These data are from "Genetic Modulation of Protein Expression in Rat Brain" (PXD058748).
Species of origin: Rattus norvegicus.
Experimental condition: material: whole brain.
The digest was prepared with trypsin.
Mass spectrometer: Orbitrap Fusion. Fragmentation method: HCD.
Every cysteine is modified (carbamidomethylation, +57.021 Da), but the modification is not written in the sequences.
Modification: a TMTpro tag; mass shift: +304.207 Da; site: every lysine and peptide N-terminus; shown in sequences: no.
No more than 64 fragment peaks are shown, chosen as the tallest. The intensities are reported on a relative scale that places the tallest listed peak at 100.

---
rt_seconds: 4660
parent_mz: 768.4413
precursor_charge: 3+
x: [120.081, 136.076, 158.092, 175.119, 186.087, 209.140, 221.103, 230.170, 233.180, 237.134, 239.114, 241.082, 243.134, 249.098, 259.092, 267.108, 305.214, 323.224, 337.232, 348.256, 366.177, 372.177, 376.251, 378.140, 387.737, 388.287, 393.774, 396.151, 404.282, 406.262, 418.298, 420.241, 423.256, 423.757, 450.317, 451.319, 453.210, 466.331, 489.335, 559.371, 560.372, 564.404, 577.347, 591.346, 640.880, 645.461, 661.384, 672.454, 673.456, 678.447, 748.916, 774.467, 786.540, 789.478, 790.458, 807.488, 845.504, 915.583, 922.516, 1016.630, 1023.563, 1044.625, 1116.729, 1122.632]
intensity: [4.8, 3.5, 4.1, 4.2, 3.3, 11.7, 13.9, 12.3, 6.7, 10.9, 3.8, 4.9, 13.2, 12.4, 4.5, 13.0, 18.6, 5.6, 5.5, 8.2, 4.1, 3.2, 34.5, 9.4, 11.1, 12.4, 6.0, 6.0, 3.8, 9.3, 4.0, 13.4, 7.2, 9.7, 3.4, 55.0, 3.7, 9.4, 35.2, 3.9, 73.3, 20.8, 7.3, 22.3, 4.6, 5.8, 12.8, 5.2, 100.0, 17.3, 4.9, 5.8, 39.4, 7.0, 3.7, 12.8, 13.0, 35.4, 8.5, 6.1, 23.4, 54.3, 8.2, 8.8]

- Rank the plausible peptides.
  ALALLEEHVTDENLK
Match confidence: 99%

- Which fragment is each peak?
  {"internal-HV-CO": 209.140, "internal-HV": 237.134, "internal-EH-CO": 239.114, "internal-EE-H2O": 241.082, "internal-LE": 243.134, "internal-EH-H2O": 249.098, "internal-EE": 259.092, "internal-EH": 267.108, "whole tag": 305.214, "a1": 348.256, "internal-EHV": 366.177, "internal-LEE": 372.177, "b1": 376.251, "internal-EEH-H2O": 378.140, "internal-EEH": 396.151, "y1": 451.319, "internal-HVTD": 453.210, "b2": 489.335, "b3": 560.372, "y2": 564.404, "b8^2": 591.346, "b9^2": 640.880, "a4": 645.461, "b4": 673.456, "y3": 678.447, "b11^2": 748.916, "b5": 786.540, "y4-H2O": 789.478, "y4-NH3": 790.458, "y4": 807.488, "b6": 915.583, "y5": 922.516, "a7": 1016.630, "y6": 1023.563, "b7": 1044.625, "y7": 1122.632}

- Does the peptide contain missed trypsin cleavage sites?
  No.

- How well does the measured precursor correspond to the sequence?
  Since the calculated m/z is 768.4416, the error works out to -0.4 ppm.